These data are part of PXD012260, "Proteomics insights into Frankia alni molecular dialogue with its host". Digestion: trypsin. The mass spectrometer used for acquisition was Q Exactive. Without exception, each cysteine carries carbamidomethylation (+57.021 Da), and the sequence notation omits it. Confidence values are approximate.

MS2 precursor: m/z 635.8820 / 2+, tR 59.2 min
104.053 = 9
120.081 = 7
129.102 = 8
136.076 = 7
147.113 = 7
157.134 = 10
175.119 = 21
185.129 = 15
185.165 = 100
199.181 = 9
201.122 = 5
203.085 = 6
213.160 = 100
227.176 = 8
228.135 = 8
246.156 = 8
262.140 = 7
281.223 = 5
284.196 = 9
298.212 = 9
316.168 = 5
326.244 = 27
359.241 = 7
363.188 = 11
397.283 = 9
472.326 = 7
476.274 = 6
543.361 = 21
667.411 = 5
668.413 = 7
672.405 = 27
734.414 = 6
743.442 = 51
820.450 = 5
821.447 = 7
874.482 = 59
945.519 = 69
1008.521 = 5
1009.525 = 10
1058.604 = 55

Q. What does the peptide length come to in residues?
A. Peptide length = 12 residues.

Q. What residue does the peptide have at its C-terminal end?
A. Arginine, R.

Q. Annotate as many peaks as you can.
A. {"175.12": "y_1", "246.16": "y_2", "359.24": "y_3", "472.33": "y_4", "543.36": "y_5", "672.41": "y_6", "743.44": "y_7", "874.48": "y_8", "945.52": "y_9", "1058.60": "y_10", "213.16": "b_2", "326.24": "b_3", "397.28": "b_4", "185.17": "a_2", "157.13": "internal LA-CO", "185.13": "internal LA", "199.18": "internal LL-CO", "203.09": "internal AM", "227.18": "internal LL", "298.21": "internal LLA", "316.17": "internal LAM", "104.05": "immonium M"}

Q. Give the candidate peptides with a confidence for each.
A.
- VLLAMAEALLAR | 0.99
Probable second peptide in the scan: VLGGLGVAIISTSSGLLTDK/3 at m/z 634.37, with y_1 147.11, y_2 262.14, y_3 363.19, y_4 476.27, b_8 667.41, y_10 1008.52